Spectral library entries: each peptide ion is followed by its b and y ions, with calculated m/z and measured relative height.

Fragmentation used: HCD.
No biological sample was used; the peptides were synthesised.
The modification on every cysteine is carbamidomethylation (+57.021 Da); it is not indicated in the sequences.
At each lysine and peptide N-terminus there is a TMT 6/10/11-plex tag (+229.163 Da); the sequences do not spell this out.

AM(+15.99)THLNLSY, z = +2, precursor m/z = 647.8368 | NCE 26
1) 182.081;1 y1
2) 269.113;4 y2
3) 343.678;11 b4^2+
4) 382.197;2 y3
5) 400.220;13 b5^2+
6) 448.243;3 b2
7) 457.242;100 b6^2+
8) 496.240;3 y4
9) 513.784;84 b7^2+
10) 549.290;6 b3
11) 557.300;49 b8^2+
12) 609.324;2 y5
13) 686.349;14 b4
14) 746.383;1 y6
15) 799.433;15 b5
16) 913.476;4 b6
17) 1026.560;1 b7

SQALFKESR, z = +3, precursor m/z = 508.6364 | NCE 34
1) 175.119;19 y1
2) 262.151;66 y2
3) 317.202;3 b1
4) 445.261;8 b2
5) 448.264;1 y5^2+
6) 504.806;3 y6^2+
7) 516.298;19 b3
8) 540.324;5 y7^2+
9) 567.358;24 b6^2+
10) 604.353;5 y8^2+
11) 629.382;8 b4
12) 631.879;100 b7^2+
13) 675.395;21 b8^2+
14) 776.450;2 b5
15) 895.520;2 y5

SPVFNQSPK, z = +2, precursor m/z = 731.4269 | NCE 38
1) 317.202;63 b1
2) 376.276;18 y1
3) 414.255;2 b2
4) 473.328;100 y2
5) 475.269;4 y6^2+
6) 513.323;25 b3
7) 560.361;33 y3
8) 573.329;7 y8^2+
9) 660.392;16 b4
10) 688.419;13 y4
11) 774.435;17 b5
12) 802.462;20 y5
13) 902.493;17 b6
14) 949.530;20 y6
15) 989.525;18 b7
16) 1048.599;3 y7
17) 1086.578;1 b8
18) 1145.652;30 y8

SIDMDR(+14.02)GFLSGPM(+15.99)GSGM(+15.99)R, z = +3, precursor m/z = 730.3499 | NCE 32
1) 175.119;38 y1
2) 317.202;15 b1
3) 379.176;4 y3
4) 384.162;10 y7^2+
5) 412.673;6 y8^2+
6) 430.286;7 b2
7) 456.189;6 y9^2+
8) 481.252;34 b6^2+
9) 509.763;6 b7^2+
10) 523.229;9 y5
11) 545.313;100 b3
12) 583.297;11 b8^2+
13) 639.839;19 b9^2+
14) 676.354;9 b4
15) 683.355;24 b10^2+
16) 699.834;24 y13^2+
17) 711.866;37 b11^2+
18) 767.317;5 y7
19) 791.381;83 b5
20) 822.868;20 y15^2+
21) 824.339;7 y8
22) 833.910;7 b13^2+
23) 862.421;7 b14^2+
24) 905.937;9 b15^2+
25) 911.371;4 y9
26) 934.448;10 b16^2+

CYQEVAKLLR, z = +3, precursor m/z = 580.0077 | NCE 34
1) 175.119;100 y1
2) 288.203;8 y2
3) 379.776;4 y4^2+
4) 390.201;37 b1
5) 401.287;10 y3
6) 415.295;7 y5^2+
7) 464.829;46 y6^2+
8) 529.350;8 y7^2+
9) 553.264;31 b2
10) 593.379;10 y8^2+
11) 669.368;80 b7^2+
12) 674.911;30 y9^2+
13) 681.323;32 b3
14) 725.910;55 b8^2+
15) 758.545;3 y4
16) 782.452;52 b9^2+
17) 810.365;70 b4
18) 829.582;14 y5
19) 909.434;19 b5
20) 928.651;12 y6
21) 980.471;14 b6
22) 1057.693;11 y7
23) 1185.752;7 y8
24) 1348.815;13 y9

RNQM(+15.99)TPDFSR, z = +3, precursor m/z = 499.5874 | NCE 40
1) 175.119;52 y1
2) 193.639;11 b1^2+
3) 250.661;16 b2^2+
4) 262.151;8 y2
5) 311.153;16 y5^2+
6) 314.690;12 b3^2+
7) 386.271;4 b1
8) 409.219;84 y3
9) 438.732;2 b5^2+
10) 500.314;28 b2
11) 524.246;23 y4
12) 544.771;14 b7^2+
13) 618.306;2 b8^2+
14) 621.299;100 y5
15) 628.373;5 b3
16) 722.347;12 y6

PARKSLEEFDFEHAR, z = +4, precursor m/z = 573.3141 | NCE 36
1) 175.119;64 y1
2) 192.111;10 y3^2+
3) 246.156;13 y2
4) 277.684;3 b3^2+
5) 330.167;10 y5^2+
6) 383.215;40 y3
7) 387.680;4 y6^2+
8) 414.264;11 b7^3+
9) 457.278;33 b8^3+
10) 506.301;9 b9^3+
11) 512.258;22 y4
12) 544.643;100 b10^3+
13) 593.666;9 b11^3+
14) 620.893;8 b7^2+
15) 636.680;24 b12^3+
16) 659.326;36 y5
17) 682.367;11 b13^3+
18) 685.414;15 b8^2+
19) 706.046;10 b14^3+
20) 758.948;4 b9^2+
21) 774.353;20 y6
22) 816.461;37 b10^2+
23) 889.996;4 b11^2+
24) 921.421;11 y7
25) 954.517;13 b12^2+
26) 1050.464;5 y8

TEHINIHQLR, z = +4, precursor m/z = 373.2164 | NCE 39
1) 175.119;51 y1
2) 277.164;21 y4^2+
3) 288.203;36 y2
4) 299.163;49 b3^2+
5) 331.218;41 b1
6) 333.706;3 y5^2+
7) 355.705;13 b4^2+
8) 390.727;5 y6^2+
9) 412.727;38 b5^2+
10) 416.262;56 y3
11) 447.269;5 y7^2+
12) 460.260;100 b2
13) 553.320;41 y4
14) 597.319;69 b3
15) 666.405;10 y5
16) 710.403;5 b4
17) 780.448;15 y6
18) 824.446;8 b5

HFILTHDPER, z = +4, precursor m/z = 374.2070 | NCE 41
1) 175.119;75 y1
2) 184.118;12 b1^2+
3) 201.111;6 y3^2+
4) 257.652;8 b2^2+
5) 304.162;15 y2
6) 314.194;4 b3^2+
7) 327.154;10 y5^2+
8) 367.229;98 b1
9) 377.678;2 y6^2+
10) 401.214;100 y3
11) 514.298;57 b2
12) 516.241;9 y4
13) 627.382;22 b3
14) 653.300;4 y5
15) 740.466;4 b4
16) 754.348;3 y6
17) 867.432;1 y7

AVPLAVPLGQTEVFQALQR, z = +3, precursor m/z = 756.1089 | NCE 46
1) 175.119;23 y1
2) 301.207;73 b1
3) 303.178;6 y2
4) 400.276;100 b2
5) 416.262;4 y3
6) 487.299;11 y4
7) 497.328;7 b3
8) 610.413;51 b4
9) 615.357;6 y5
10) 681.450;68 b5
11) 762.426;13 y6
12) 780.518;21 b6
13) 861.494;11 y7
14) 990.537;8 y8
15) 1091.584;8 y9
16) 1276.664;8 y11
17) 1389.749;2 y12
18) 1486.801;3 y13

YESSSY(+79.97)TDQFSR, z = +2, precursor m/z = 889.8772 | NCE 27
1) 175.119;20 y1
2) 262.151;14 y2
3) 393.234;23 b1
4) 409.219;10 y3
5) 522.276;36 b2
6) 537.278;100 y4
7) 609.308;14 b3
8) 652.305;4 y5
9) 696.340;7 b4
10) 753.353;3 y6
11) 783.372;4 b5
12) 996.382;3 y7
13) 1026.402;3 b6
14) 1083.414;4 y8
15) 1127.450;3 b7
16) 1170.446;6 y9
17) 1242.476;49 b8
18) 1257.478;15 y10
19) 1370.535;8 b9
20) 1517.604;6 b10
21) 1604.635;4 b11

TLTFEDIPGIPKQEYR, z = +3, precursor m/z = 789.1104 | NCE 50
1) 175.119;43 y1
2) 331.218;100 b1
3) 338.182;42 y2
4) 444.302;69 b2
5) 467.225;5 y3
6) 525.301;3 y6^2+
7) 545.350;75 b3
8) 595.283;5 y4
9) 658.880;2 y9^2+
10) 692.418;23 b4
11) 821.461;17 b5
12) 936.488;60 b6
13) 952.541;3 y5
14) 1049.572;16 b7
15) 1162.678;3 y7
16) 1219.700;3 y8
17) 1316.752;8 y9
18) 1429.836;2 y10